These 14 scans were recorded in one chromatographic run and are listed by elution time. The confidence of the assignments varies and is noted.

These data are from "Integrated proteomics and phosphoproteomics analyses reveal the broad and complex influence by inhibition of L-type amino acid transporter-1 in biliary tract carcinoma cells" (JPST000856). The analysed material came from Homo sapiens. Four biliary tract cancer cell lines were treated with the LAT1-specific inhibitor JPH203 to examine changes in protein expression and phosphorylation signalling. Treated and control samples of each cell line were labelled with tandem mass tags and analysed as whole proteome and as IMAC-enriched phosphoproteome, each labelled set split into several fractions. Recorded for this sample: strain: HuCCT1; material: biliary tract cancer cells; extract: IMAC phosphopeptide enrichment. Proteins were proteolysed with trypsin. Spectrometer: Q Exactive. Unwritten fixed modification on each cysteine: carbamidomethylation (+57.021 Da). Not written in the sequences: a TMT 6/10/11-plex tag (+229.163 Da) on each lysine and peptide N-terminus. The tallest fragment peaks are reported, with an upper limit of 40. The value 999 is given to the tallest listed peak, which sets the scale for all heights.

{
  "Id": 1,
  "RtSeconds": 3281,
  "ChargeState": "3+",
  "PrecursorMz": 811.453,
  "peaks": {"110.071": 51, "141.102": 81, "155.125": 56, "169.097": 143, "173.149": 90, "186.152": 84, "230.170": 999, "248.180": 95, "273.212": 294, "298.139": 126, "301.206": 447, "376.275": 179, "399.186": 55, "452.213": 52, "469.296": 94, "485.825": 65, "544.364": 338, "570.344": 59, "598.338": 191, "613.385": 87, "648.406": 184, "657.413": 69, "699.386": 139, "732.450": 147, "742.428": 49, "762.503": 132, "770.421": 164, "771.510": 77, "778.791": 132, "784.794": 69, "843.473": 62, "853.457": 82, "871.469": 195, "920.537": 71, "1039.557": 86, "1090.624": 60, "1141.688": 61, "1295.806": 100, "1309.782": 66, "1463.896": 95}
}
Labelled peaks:
  376.275 y1+
  544.364 y3+
  301.206 b1+
  469.296 b3+
  598.338 b4+
  699.386 b5+
  770.421 b6+
  871.469 b7+
  1039.557 b9+
  613.385 y4-H3PO4+
  485.825 y5-H3PO4++
  1295.806 y8-H3PO4+
  648.406 y8-H3PO4++
  1463.896 y10-H3PO4+
  732.450 y10-H3PO4++
  853.457 b7-H2O+
  273.212 a1+
  570.344 a4+
  742.428 a6+
  843.473 a7+
  778.791 p-H3PO4+++
  141.102 internal-PA-CO
  169.097 internal-PA
  298.139 internal-PAE
  399.186 internal-PAET
  230.170 tag ion
Candidate: APAETATPAPVEKS[Phospho]PAK
Confidence in the match: secure
Backbone bonds with an ion: 9 of 16
Source protein: Histone H1.5 (H1-5, P16401)
Species: Homo sapiens
Termini: one end was not made by the enzyme

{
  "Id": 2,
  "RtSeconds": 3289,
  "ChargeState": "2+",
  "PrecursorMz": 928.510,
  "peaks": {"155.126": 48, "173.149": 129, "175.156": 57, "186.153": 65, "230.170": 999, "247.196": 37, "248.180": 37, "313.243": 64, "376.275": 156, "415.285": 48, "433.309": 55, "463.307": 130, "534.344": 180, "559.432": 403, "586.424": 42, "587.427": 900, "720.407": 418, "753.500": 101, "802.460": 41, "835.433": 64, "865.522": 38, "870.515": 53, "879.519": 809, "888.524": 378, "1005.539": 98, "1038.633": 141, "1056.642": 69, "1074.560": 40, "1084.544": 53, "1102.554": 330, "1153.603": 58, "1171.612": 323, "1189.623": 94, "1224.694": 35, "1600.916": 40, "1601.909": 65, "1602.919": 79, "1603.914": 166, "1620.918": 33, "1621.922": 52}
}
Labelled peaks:
  376.275 y1+
  463.307 y2+
  534.344 y3+
  720.407 y5+
  835.433 y6+
  1005.539 y8+
  587.427 b1+
  1074.560 y9-H3PO4+
  1171.612 y10-H3PO4+
  753.500 b3-H3PO4+
  1038.633 b6-H3PO4+
  1224.694 b8-H3PO4+
  559.432 a1+
  879.519 p-H3PO4++
  230.170 tag ion
Candidate: KPS[Phospho]GLN[Deamidated]GEASK
Confidence in the match: probable
Backbone bonds with an ion: 7 of 10
Source protein: CD44 antigen (CD44, P16070)
Species: Homo sapiens

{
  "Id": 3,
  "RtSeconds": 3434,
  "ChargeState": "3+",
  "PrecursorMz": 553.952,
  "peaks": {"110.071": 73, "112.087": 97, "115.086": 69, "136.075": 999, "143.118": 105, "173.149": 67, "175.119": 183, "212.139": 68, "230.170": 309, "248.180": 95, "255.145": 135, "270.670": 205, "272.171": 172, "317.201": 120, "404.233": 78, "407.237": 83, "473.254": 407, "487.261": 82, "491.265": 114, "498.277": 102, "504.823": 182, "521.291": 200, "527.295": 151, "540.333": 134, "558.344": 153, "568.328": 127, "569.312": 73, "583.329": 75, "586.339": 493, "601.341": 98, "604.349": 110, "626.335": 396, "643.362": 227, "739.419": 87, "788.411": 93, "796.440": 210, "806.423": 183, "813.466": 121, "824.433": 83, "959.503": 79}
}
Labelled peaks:
  175.119 y1+
  272.171 y2+
  586.339 y5+
  643.362 y6+
  813.466 y8+
  407.237 y8++
  317.201 b1+
  404.233 b2+
  255.145 y2-NH3+
  498.277 y4-NH3+
  568.328 y5-H2O+
  569.312 y5-NH3+
  626.335 y6-NH3+
  739.419 y7-NH3+
  796.440 y8-NH3+
  959.503 y9-NH3+
  473.254 b3-H3PO4+
  806.423 b6-H3PO4+
  521.291 p-H3PO4+++
  112.087 R-NH3 immonium
  136.075 Y immonium
  230.170 tag ion
Candidate: SSS[Phospho]LYGLGASRPR
Confidence in the match: favoured
Alternatives: SSSLY[Phospho]GLGASRPR - outside chance
The fragments leave the site open.
Source protein: Keratin, type II cytoskeletal 7 (KRT7, P08729)
Species: Homo sapiens

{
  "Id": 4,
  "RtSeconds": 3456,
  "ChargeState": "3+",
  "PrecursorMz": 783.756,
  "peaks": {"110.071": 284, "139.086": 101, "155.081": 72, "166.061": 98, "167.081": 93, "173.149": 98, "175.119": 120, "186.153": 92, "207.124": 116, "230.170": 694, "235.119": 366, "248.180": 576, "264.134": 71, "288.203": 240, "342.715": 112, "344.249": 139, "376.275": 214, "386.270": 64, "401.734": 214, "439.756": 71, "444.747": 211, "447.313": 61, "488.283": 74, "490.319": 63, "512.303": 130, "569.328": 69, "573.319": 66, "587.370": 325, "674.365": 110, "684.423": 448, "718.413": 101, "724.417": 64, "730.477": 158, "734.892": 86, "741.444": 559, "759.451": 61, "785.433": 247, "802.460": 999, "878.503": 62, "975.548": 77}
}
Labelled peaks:
  376.275 y1+
  490.319 y2+
  587.370 y3+
  684.423 y4+
  342.715 y4++
  741.444 y5+
  878.503 y6+
  439.756 y6++
  975.548 y7+
  488.283 y7++
  386.270 b1+
  802.460 b5+
  401.734 b5++
  724.417 y5-NH3+
  785.433 b5-NH3+
  155.081 internal-GP
  207.124 internal-PH-CO
  235.119 internal-PH
  110.071 H immonium
  230.170 tag ion
Candidate: RTLSDPPS[Phospho]PLPHGPPNK selected as M+1
Confidence in the match: secure
Backbone bonds with an ion: 9 of 16
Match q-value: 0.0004
Source protein: Arf-GAP with SH3 domain, ANK repeat and PH domain-containing protein 1 (ASAP1, Q9ULH1)
Species: Homo sapiens

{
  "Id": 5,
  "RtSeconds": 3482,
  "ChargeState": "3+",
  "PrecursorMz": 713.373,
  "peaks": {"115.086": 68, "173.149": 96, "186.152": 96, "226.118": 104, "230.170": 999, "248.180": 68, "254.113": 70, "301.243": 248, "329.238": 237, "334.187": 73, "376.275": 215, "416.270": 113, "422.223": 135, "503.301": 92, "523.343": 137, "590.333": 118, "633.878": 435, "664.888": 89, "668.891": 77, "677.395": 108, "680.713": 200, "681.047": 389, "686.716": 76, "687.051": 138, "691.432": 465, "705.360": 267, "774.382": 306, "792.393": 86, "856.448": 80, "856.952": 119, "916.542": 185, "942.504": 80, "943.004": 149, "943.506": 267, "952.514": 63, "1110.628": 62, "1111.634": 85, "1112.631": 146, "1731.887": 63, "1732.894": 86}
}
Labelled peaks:
  376.275 y1+
  523.343 y2+
  691.432 y4+
  916.542 y6+
  633.878 y9++
  329.238 b1+
  416.270 b2+
  503.301 b3+
  590.333 b4+
  705.360 b5+
  856.448 y14-H3PO4++
  774.382 b6-H3PO4+
  301.243 a1+
  680.713 p-H3PO4+++
  226.118 internal-PQ
  230.170 tag ion
  681.047 p-H3PO4+++ isotope
  856.952 y14-H3PO4++ isotope
Candidate: VSSSDS[Phospho]PPRPQPAFK
Confidence in the match: secure
Backbone bonds with an ion: 10 of 14
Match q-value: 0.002
Source protein: Reticulon-4 (RTN4, Q9NQC3)
Species: Homo sapiens
Termini: one end was not made by the enzyme

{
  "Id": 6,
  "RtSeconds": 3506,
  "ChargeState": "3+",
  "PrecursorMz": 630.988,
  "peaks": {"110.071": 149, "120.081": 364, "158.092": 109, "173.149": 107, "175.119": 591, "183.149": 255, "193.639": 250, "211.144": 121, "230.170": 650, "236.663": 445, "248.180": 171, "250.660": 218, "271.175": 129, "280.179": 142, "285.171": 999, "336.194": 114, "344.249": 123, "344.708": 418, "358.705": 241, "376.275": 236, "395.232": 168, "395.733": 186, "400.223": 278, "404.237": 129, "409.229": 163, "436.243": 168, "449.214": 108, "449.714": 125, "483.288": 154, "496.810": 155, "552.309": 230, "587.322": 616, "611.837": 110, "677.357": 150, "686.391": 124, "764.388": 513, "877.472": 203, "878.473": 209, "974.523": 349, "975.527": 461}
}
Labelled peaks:
  175.119 y1+
  677.357 y6+
  764.388 y7+
  877.472 y8+
  974.523 y9+
  193.639 b1++
  250.660 b2++
  158.092 y1-NH3+
  271.175 y2-NH3+
  483.288 b2-NH3+
  285.171 b3-H3PO4++
  358.705 b4-H3PO4++
  409.229 b5-H3PO4++
  449.214 b5-H2O++
  183.149 internal-PL-CO
  211.144 internal-PL
  120.081 F immonium
  230.170 tag ion
  449.714 b5-H2O++ isotope
  878.473 y8+ isotope
  975.527 y9+ isotope
Candidate: RNS[Phospho]FTPLSSSNTIR selected as M+2
Confidence in the match: probable
Backbone bonds with an ion: 7 of 13
Source protein: 6-phosphofructo-2-kinase/fructose-2,6-bisphosphatase 2 (PFKFB2, O60825)
Species: Homo sapiens

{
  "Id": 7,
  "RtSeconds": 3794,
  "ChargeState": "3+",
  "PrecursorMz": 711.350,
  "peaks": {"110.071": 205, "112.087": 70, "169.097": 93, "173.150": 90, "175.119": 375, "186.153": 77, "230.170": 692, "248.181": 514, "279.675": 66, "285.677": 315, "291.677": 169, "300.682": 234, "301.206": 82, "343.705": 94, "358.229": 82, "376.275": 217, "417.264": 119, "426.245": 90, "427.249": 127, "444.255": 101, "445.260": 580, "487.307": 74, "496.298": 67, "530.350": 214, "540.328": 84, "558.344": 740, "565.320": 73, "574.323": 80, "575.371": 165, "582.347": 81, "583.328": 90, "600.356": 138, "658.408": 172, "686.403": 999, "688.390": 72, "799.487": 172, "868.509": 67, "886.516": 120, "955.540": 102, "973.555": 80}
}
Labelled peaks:
  175.119 y1+
  301.206 b1+
  358.229 b2+
  445.260 b3+
  558.344 b4+
  686.403 b5+
  799.487 b6+
  886.516 b7+
  973.555 b8+
  600.356 y5-H3PO4+
  300.682 y5-H3PO4++
  427.249 b3-H2O+
  868.509 b7-H2O+
  955.540 b8-H2O+
  417.264 a3+
  530.350 a4+
  658.408 a5+
  112.087 R-NH3 immonium
  230.170 tag ion
Candidate: AGSLQLSSMSAGNSS[Phospho]LRR selected as M+1
Confidence in the match: uncertain
Alternatives: AGSLQLSSMSAGNS[Phospho]SLRR selected as M+1 - outside chance
The fragments leave the site open.
Source protein: Cordon-bleu protein-like 1 (COBLL1, Q53SF7)
Species: Homo sapiens

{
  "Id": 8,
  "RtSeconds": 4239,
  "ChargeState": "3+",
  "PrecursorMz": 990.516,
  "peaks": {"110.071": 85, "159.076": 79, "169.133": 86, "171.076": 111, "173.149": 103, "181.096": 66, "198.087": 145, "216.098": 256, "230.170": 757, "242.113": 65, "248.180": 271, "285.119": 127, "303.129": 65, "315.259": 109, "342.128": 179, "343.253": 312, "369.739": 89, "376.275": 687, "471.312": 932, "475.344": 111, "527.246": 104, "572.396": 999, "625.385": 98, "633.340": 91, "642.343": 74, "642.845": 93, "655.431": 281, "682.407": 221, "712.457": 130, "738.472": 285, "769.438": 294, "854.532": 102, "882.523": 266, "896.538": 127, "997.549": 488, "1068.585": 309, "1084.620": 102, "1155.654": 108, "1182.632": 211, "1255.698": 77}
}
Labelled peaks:
  376.275 y1+
  475.344 y2+
  572.396 y3+
  343.253 b1+
  471.312 b2+
  625.385 b4+
  682.407 b5+
  769.438 b6+
  882.523 b7+
  997.549 b8+
  1068.585 b9+
  1182.632 b10+
  655.431 y4-H2O+
  315.259 a1+
  854.532 a7+
  159.076 internal-AS
  198.087 internal-NT-H2O
  216.098 internal-NT
  285.119 internal-NTS-H2O
  303.129 internal-NTS
  527.246 internal-PGGSLN[Deamidated]
  230.170 tag ion
Candidate: LQPGGSLN[Deamidated]ANTSNT[Phospho]IASTSATTPVK
Confidence in the match: probable
Backbone bonds with an ion: 12 of 24
Source protein: Sciellin (SCEL, O95171)
Species: Homo sapiens

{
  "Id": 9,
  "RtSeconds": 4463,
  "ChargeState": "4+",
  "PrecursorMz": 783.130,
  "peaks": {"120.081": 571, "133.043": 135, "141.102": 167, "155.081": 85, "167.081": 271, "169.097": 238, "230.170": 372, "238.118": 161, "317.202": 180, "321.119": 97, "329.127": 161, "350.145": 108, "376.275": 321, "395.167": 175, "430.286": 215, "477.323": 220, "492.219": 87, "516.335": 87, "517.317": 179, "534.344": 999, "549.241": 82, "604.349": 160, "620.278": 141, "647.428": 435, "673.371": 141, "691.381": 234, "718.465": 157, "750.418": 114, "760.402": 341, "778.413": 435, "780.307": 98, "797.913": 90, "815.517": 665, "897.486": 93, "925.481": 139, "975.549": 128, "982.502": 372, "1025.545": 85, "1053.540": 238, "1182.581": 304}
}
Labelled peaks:
  376.275 y1+
  477.323 y2+
  534.344 y3+
  647.428 y4+
  718.465 y5+
  815.517 y6+
  975.549 y7+
  317.202 b1+
  430.286 b2+
  517.317 b3+
  604.349 b4+
  691.381 b5+
  778.413 b6+
  925.481 b7+
  982.502 b8+
  1053.540 b9+
  1182.581 b10+
  516.335 y3-H2O+
  797.913 y16-H3PO4++
  673.371 b5-H2O+
  760.402 b6-H2O+
  750.418 a6+
  897.486 a7+
  1025.545 a9+
  141.102 internal-AP-CO
  155.081 internal-PG
  169.097 internal-AP
  329.127 internal-ACP
  120.081 F immonium
  133.043 C(cam) immonium
  230.170 tag ion
Candidate: SISSSSFGAEPSAPGGGGS[Phospho]PGACPALGTK
Confidence in the match: probable
Alternatives: SISSSSFGAEPS[Phospho]APGGGGSPGACPALGTK - outside chance
The fragments leave the site open.
Backbone bonds with an ion: 17 of 28
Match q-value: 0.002
Source protein: Reticulon-3 (RTN3, O95197)
Species: Homo sapiens
Termini: one end was not made by the enzyme

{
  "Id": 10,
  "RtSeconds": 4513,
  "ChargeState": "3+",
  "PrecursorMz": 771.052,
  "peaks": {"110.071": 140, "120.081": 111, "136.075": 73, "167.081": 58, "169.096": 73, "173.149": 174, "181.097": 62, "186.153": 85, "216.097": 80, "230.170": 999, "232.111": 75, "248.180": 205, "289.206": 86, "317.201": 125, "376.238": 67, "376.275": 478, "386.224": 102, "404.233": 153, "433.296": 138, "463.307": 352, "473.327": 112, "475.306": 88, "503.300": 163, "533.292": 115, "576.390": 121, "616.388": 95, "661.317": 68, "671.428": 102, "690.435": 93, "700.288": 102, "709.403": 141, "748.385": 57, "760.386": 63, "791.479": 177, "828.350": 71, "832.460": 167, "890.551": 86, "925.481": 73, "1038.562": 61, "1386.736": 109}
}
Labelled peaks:
  376.275 y1+
  463.307 y2+
  576.390 y3+
  690.435 y4+
  791.479 y5+
  890.551 y6+
  317.201 b1+
  386.224 b2-H3PO4+
  533.292 b3-H3PO4+
  700.288 b4-H2O+
  748.385 b5-H3PO4+
  828.350 b5-H2O+
  289.206 a1+
  120.081 F immonium
  230.170 tag ion
Candidate: SS[Phospho]FSQQSTCVVTNLSK
Confidence in the match: uncertain
Alternatives: SSFS[Phospho]QQSTCVVTNLSK - uncertain
The fragments leave the site open.
Source protein: Rho GTPase-activating protein 11A (ARHGAP11A, Q6P4F7)
Species: Homo sapiens

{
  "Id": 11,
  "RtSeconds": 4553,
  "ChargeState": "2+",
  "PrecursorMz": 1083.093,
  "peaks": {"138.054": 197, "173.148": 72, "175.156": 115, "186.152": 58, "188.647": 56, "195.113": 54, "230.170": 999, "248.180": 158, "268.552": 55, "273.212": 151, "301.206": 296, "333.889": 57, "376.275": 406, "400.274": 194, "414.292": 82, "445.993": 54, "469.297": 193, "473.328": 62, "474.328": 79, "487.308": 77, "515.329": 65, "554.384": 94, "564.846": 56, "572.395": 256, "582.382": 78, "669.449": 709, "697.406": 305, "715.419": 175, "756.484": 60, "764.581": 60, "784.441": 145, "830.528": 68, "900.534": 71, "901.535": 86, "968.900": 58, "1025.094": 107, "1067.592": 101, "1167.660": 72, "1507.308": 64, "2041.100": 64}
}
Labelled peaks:
  376.275 y1+
  572.395 y3+
  669.449 y4+
  756.484 y5+
  900.534 y7+
  301.206 b1+
  400.274 b2+
  487.308 b3+
  715.419 b5+
  554.384 y3-H2O+
  469.297 b3-H2O+
  582.382 b4-H2O+
  697.406 b5-H2O+
  784.441 b6-H3PO4+
  1067.592 b9-H3PO4+
  273.212 a1+
  195.113 internal-PP
  230.170 tag ion
  901.535 y7+ isotope
Candidate: AVSLDS[Phospho]PVSVGSSPPVK selected as M+1
Confidence in the match: probable
Backbone bonds with an ion: 9 of 16
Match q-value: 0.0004
Source protein: Nuclear receptor coactivator 3 (NCOA3, Q9Y6Q9)
Species: Homo sapiens

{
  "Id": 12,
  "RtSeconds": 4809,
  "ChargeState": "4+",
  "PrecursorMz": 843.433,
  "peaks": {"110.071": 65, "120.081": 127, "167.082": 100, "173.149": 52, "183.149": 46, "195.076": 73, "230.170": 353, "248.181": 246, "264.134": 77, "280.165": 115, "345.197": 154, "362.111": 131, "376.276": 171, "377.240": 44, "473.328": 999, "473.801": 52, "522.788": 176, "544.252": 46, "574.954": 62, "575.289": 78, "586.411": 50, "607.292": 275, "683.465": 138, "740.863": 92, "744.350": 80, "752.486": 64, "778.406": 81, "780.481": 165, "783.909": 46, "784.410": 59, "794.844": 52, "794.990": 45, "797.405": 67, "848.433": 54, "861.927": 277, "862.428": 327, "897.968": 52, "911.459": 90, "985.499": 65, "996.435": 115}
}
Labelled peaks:
  376.276 y1+
  473.328 y2+
  586.411 y3+
  683.465 y4+
  522.788 y7++
  345.197 b1+
  473.801 y7-H3PO4++
  362.111 internal-S[Phospho]PP
  230.170 tag ion
Candidate: DSWLLKESVSTEDLS[Phospho]PPS[Phospho]PPLPK selected as M+1
Confidence in the match: uncertain
Alternatives: DSWLLKES[Phospho]VSTEDLSPPS[Phospho]PPLPK selected as M+1 - outside chance; DSWLLKESVS[Phospho]TEDLSPPS[Phospho]PPLPK selected as M+1 - outside chance; DS[Phospho]WLLKESVSTEDLSPPS[Phospho]PPLPK selected as M+1 - outside chance
The fragments leave the site open.

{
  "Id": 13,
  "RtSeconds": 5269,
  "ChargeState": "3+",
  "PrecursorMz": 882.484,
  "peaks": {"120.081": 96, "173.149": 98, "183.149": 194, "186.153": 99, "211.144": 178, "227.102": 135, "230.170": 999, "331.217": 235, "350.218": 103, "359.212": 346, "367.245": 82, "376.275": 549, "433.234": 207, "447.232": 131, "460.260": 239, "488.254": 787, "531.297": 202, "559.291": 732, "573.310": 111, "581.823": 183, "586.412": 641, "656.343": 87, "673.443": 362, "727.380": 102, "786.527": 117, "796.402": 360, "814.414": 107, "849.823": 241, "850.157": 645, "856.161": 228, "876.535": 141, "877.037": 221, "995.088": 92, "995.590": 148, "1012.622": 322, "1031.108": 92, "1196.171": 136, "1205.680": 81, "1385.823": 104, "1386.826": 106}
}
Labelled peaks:
  376.275 y1+
  586.412 y3+
  673.443 y4+
  786.527 y5+
  359.212 b1+
  488.254 b2+
  559.291 b3+
  656.343 b4+
  727.380 b5+
  796.402 b6-H3PO4+
  581.823 b9-H3PO4++
  331.217 a1+
  460.260 a2+
  531.297 a3+
  183.149 internal-PL-CO
  211.144 internal-PL
  367.245 internal-PLR
  230.170 tag ion
Candidate: EEAPAS[Phospho]PLRPLYPQISPLK selected as M+1
Confidence in the match: favoured
Alternatives: EEAPASPLRPLY[Phospho]PQ[Deamidated]ISPLK - outside chance
Source protein: Forkhead box protein K1 (FOXK1, P85037)
Species: Homo sapiens

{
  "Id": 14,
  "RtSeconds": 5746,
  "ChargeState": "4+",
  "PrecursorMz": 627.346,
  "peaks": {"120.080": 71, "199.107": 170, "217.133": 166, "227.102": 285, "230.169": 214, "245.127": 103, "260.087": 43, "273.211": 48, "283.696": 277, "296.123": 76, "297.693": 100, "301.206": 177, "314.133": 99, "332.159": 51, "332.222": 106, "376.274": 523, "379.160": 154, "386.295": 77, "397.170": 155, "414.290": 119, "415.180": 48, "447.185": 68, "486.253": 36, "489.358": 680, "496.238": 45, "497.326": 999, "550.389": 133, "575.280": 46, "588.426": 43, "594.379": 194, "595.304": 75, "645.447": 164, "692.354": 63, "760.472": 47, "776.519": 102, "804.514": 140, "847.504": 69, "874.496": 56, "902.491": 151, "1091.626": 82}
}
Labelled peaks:
  376.274 y1+
  489.358 y2+
  588.426 y3+
  645.447 y4+
  760.472 y5+
  847.504 y6+
  1091.626 y8+
  301.206 b1+
  414.290 b2+
  595.304 b3+
  692.354 b4+
  902.491 b6+
  497.326 b3-H3PO4+
  594.379 b4-H3PO4+
  804.514 b6-H3PO4+
  273.211 a1+
  386.295 a2+
  874.496 a6+
  199.107 internal-PE-CO
  217.133 internal-PF-CO
  227.102 internal-PE
  245.127 internal-PF
  260.087 internal-SN[Deamidated]G
  296.123 internal-PES-H2O
  314.133 internal-PES
  332.159 internal-PFS
  415.180 internal-PEST
  447.185 internal-PFSN[Deamidated]
  120.080 F immonium
  230.169 tag ion
Candidate: AIT[Phospho]PPLPESTVPFSN[Deamidated]GVLK
Confidence in the match: probable
Backbone bonds with an ion: 12 of 18
Source protein: A-kinase anchor protein 1, mitochondrial (AKAP1, Q92667)
Species: Homo sapiens